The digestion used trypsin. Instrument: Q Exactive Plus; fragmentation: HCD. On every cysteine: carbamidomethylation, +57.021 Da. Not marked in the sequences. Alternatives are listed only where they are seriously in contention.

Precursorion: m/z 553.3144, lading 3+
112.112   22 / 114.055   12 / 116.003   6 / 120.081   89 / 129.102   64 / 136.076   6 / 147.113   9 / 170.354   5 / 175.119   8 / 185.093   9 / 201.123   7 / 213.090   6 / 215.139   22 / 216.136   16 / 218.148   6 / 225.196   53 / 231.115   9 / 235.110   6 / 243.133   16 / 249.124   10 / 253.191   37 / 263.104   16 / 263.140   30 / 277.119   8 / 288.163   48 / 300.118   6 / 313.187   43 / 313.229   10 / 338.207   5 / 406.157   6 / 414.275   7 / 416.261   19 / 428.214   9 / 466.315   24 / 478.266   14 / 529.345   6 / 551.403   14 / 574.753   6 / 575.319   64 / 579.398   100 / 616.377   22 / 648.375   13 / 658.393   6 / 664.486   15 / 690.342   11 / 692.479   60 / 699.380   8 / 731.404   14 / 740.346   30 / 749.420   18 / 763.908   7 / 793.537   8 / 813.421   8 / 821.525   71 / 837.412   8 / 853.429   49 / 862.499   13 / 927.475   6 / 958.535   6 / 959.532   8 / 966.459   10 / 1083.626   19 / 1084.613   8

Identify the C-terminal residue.
F, that is, phenylalanine.

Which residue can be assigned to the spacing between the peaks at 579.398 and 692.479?
The distance between the peaks is 113.081, which fits the residue mass of leucine or isoleucine (L/I), 113.084.

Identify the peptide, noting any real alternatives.
1) RPVLLIEFDPSKPF: near certain, 99%

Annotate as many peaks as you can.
{"Imm-F": 120.08, "int PS": 185.09, "int IE-CO": 215.14, "int SK": 216.14, "int FD-CO": 235.11, "int IE": 243.13, "int EF-CO": 249.12, "int FD": 263.10, "y2": 263.14, "int EF": 277.12, "y5^2": 288.16, "int DPS": 300.12, "int PSK": 313.19, "int DPSK": 428.21, "b4": 466.32, "y4": 478.27, "a5": 551.40, "y5": 575.32, "b5": 579.40, "a6": 664.49, "y6": 690.34, "b6": 692.48, "b7": 821.53, "y7": 837.41, "y8": 966.46, "b9": 1083.63}